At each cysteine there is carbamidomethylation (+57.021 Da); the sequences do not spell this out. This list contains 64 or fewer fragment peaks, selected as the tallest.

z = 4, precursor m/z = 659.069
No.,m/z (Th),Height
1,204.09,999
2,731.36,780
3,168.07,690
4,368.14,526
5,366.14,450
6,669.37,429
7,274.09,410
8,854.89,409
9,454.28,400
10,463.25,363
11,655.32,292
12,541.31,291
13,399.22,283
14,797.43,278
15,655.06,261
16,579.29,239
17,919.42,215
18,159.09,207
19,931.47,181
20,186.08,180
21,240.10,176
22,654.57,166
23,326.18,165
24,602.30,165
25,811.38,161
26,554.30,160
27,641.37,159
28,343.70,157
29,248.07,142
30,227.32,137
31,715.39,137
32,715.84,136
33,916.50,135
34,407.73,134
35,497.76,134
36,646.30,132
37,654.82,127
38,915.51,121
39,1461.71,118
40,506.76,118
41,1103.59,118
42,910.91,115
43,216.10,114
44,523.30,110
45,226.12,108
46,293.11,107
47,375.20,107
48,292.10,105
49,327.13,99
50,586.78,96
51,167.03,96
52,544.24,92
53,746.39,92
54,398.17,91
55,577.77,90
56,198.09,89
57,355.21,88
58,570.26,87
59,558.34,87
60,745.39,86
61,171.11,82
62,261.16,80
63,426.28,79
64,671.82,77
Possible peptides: {"RPTVSQQQSCPTCSTSLLNGHFK": 0.99}
Calculated mass: 2632.2486 Da
Cleavages seen: 12 of 22
Precursor neutral mass: 2632.247 Da
Peptide ends: one end was not made by the enzyme
Fragment annotation:
- 602.30: y5
- 715.39: y6
- 915.51: y8
- 1103.59: y10
- 1461.71: y13
- 731.36: y13(2+)
- 811.38: y14(2+)
- 854.89: y15(2+)
- 570.26: y15(3+)
- 355.21: b3
- 454.28: b4
- 541.31: b5
- 669.37: b6
- 797.43: b7
- 399.22: b7(2+)
- 463.25: b8(2+)
- 506.76: b9(2+)
- 586.78: b10(2+)
- 523.30: b5-H2O
- 326.18: b6-H2O(2+)
- 497.76: b9-H2O(2+)
- 577.77: b10-H2O(2+)
- 426.28: a4
- 641.37: a6
- 654.57: p-H2O(4+)
- 654.82: p-NH3(4+)
- 198.09: internal SQ-H2O
- 216.10: internal SQ
- 248.07: internal SC
- 655.06: p-NH3(4+) iso1
- 655.32: p-NH3(4+) iso2

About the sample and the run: Recorded for this sample: material: plasma. Digestion protease: trypsin. Fragmentation was carried out by HCD.